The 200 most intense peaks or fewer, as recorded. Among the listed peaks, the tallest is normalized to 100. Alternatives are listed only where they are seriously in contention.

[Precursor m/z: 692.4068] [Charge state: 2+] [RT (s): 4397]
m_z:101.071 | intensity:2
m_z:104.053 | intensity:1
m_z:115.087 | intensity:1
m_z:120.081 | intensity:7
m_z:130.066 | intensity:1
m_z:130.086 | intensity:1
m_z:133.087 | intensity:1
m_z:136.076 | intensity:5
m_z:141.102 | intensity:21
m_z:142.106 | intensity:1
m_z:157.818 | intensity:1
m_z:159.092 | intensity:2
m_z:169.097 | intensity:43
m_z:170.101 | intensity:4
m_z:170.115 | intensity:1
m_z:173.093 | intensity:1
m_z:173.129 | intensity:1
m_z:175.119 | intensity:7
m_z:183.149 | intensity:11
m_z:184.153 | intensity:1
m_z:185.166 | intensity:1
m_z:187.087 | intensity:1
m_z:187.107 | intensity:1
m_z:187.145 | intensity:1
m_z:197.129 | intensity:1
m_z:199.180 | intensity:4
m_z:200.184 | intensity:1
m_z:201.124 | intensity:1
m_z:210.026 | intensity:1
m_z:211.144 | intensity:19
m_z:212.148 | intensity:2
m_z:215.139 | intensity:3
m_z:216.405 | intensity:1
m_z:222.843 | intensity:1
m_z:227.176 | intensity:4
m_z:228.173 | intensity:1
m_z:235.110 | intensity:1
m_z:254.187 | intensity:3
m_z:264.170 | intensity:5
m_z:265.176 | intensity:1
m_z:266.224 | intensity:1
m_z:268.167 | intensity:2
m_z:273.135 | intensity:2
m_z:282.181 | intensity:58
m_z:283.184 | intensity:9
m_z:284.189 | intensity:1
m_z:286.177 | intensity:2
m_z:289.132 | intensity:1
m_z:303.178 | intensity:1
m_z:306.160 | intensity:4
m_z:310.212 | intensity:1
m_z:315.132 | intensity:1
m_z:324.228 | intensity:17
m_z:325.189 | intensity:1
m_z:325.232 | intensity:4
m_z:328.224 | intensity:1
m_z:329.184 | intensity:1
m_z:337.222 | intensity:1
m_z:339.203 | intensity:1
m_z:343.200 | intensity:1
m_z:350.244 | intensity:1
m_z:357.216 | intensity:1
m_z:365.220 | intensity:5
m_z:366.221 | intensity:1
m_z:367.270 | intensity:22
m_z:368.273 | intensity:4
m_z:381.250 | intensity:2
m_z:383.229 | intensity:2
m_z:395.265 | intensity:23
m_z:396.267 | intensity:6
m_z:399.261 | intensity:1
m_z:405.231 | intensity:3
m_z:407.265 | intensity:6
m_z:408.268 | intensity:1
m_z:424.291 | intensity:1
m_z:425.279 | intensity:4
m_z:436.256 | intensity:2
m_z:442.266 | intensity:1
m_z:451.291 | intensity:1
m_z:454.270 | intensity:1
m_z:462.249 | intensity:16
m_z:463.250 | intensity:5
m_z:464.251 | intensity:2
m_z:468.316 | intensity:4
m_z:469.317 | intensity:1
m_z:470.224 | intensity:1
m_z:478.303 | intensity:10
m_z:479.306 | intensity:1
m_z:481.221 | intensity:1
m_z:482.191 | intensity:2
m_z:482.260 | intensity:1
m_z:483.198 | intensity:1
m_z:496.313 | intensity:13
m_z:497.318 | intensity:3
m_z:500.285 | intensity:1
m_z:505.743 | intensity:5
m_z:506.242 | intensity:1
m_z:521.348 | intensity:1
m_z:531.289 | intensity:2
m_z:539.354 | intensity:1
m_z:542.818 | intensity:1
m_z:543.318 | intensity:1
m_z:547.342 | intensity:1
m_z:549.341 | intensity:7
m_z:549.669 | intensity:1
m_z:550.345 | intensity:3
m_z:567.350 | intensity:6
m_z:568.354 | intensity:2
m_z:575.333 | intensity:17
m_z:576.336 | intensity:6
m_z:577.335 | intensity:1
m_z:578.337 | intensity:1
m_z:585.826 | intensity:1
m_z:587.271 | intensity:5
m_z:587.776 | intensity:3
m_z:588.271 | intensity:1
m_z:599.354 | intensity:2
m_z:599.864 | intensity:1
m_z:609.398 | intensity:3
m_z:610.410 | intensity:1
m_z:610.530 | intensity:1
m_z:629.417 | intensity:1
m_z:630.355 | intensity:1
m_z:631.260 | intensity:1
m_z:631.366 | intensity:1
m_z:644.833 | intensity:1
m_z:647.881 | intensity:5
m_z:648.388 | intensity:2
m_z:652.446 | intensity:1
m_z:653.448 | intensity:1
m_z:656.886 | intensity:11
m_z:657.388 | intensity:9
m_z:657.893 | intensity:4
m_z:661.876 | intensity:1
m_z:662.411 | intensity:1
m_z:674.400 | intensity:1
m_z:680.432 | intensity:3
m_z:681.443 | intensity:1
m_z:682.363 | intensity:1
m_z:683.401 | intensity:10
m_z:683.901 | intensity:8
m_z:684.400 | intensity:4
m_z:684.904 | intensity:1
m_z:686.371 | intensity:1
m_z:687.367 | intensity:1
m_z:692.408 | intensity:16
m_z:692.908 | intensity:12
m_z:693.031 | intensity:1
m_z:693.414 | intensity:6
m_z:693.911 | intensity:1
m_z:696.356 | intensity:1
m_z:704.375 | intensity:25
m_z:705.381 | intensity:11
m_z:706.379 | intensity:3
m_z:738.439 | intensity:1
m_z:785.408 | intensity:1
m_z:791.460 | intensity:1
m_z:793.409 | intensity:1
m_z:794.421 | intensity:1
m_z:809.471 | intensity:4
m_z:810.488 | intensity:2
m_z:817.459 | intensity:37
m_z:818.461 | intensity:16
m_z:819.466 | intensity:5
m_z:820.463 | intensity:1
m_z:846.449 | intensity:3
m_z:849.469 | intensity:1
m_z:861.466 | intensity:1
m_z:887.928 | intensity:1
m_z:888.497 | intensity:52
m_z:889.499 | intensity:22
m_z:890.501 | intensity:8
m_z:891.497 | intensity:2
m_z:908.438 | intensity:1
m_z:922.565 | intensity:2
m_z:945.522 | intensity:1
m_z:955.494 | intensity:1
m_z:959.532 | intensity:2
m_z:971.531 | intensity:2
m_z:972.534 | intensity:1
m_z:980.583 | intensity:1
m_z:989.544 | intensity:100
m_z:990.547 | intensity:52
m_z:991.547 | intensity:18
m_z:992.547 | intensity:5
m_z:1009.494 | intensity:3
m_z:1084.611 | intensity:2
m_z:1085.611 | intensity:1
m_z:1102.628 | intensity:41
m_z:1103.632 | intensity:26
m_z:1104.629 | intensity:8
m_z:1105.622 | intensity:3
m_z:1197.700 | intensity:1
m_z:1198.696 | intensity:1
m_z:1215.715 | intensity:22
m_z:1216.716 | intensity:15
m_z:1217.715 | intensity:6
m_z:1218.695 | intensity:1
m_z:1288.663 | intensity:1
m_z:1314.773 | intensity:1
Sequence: APLLTALEIGVMR [99%]
Modified residues: none; Elemental formula: C62H110N16O17S; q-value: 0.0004; Source protein: ATP synthase epsilon chain (atpC, P26533); Protein positions: 38-50; Taxon: Synechocystis sp.; Peptide ends: one end was not made by the enzyme; Order taken from the database: none
Interpreted peaks: 175.119 is y1, 306.160 is y2, 405.231 is y3, 462.249 is y4, 575.333 is y5, 704.375 is y6, 817.459 is y7, 888.497 is y8, 989.544 is y9, 1102.628 is y10, 1215.715 is y11, 656.886 is y12 2+, 169.097 is b2, 282.181 is b3, 395.265 is b4, 496.313 is b5, 567.350 is b6, 680.432 is b7, 809.471 is b8, 922.565 is b9, 289.132 is y2-NH3, 686.371 is y6-H2O, 971.531 is y9-H2O, 1084.611 is y10-H2O, 542.818 is y10-H2O 2+, 1197.700 is y11-H2O, 1198.696 is y11-NH3, 599.354 is y11-H2O 2+, 647.881 is y12-H2O 2+, 264.170 is b3-H2O, 478.303 is b5-H2O, 549.341 is b6-H2O, 791.460 is b8-H2O, 141.102 is a2, 254.187 is a3, 367.270 is a4, 468.316 is a5, 539.354 is a6, 683.401 is precursor-H2O 2+, 692.408 is precursor 2+, 173.093 is internal TA, 183.149 is internal PL-CO, 187.145 is internal LT-CO, 197.129 is internal LT-H2O, 199.180 is internal LL-CO, 211.144 is internal PL, 215.139 is internal LT, 227.176 is internal LL, 268.167 is internal LTA-H2O, 286.177 is internal LTA, 310.212 is internal LLT-H2O, 324.228 is internal PLL, 328.224 is internal LLT, 399.261 is internal LLTA, 425.279 is internal PLLT, 609.398 is internal PLLTAL, 104.053 is imm M, 142.106 is a2 isotope, 170.101 is b2 isotope, 184.153 is internal PL-CO isotope, 200.184 is internal LL-CO isotope, 212.148 is internal PL isotope, 265.176 is b3-H2O isotope, 283.184 is b3 isotope, 284.189 is b3 2nd isotope, 325.232 is internal PLL isotope, 368.273 is a4 isotope, 396.267 is b4 isotope, 463.250 is y4 isotope, 464.251 is y4 2nd isotope, 469.317 is a5 isotope, 479.306 is b5-H2O isotope, 497.318 is b5 isotope, 543.318 is y10-H2O 2+ isotope, 550.345 is b6-H2O isotope, 568.354 is b6 isotope, 576.336 is y5 isotope, 577.335 is y5 2nd isotope, 648.388 is y12-H2O 2+ isotope, 657.388 is y12 2+ isotope, 657.893 is y12 2+ 2nd isotope, 683.901 is precursor-H2O 2+ isotope, 684.400 is precursor-H2O 2+ 2nd isotope, 684.904 is precursor-H2O 2+ 3rd isotope, 692.908 is precursor 2+ isotope, 693.414 is precursor 2+ 2nd isotope, 693.911 is precursor 2+ 3rd isotope, 705.381 is y6 isotope, 706.379 is y6 2nd isotope, 818.461 is y7 isotope, 819.466 is y7 2nd isotope, 820.463 is y7 3rd isotope, 889.499 is y8 isotope, 890.501 is y8 2nd isotope, 891.497 is y8 3rd isotope, 972.534 is y9-H2O isotope, 990.547 is y9 isotope, 991.547 is y9 2nd isotope, 992.547 is y9 3rd isotope, 1085.611 is y10-H2O isotope, 1103.632 is y10 isotope, 1104.629 is y10 2nd isotope, 1216.716 is y11 isotope, 1217.715 is y11 2nd isotope

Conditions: The sample under study is from Synechocystis sp. PCC 6803 substr. GT-S. Protein cleavage by trypsin. Mass spectrometer used: Q Exactive HF.